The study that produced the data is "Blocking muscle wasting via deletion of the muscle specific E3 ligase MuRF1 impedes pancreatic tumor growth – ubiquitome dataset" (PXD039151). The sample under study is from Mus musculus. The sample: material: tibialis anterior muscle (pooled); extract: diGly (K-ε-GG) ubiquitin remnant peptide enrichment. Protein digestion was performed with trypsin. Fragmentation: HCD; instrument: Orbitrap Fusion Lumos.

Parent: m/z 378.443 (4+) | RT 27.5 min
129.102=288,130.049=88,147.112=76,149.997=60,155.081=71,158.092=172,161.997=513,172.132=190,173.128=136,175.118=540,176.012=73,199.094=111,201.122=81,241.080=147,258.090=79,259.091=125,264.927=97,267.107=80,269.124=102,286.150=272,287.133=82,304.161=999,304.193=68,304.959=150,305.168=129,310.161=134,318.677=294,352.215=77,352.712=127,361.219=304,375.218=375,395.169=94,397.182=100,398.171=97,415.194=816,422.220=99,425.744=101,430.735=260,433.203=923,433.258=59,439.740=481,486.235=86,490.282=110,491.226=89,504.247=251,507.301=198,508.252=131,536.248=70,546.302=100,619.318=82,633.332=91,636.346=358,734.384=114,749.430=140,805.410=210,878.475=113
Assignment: KIQHELEEAEER (50%); alternatively KLQHELEEAEER (50%)
I/L variants: identical fragment masses.
Precursor neutral mass: 1509.743 Da
Peak labels, assuming the first: y1-NH3 = 158.092, y1 = 175.118, int. EE-H2O = 241.080, int. EE = 259.091, int. HE = 267.107, y2-H2O = 286.150, y2-NH3 = 287.133, y2 = 304.161, b5-NH3 2+ = 310.161, b5 2+ = 318.677, b6 2+ = 375.218, int. QHE = 395.169, y3-H2O = 415.194, b7-H2O 2+ = 430.735, y3 = 433.203, b7 2+ = 439.740, y4-H2O = 486.235, b4-NH3 = 490.282, b4 = 507.301, int. IQHE = 508.252, b5-NH3 = 619.318, b5 = 636.346, b6 = 749.430, b7 = 878.475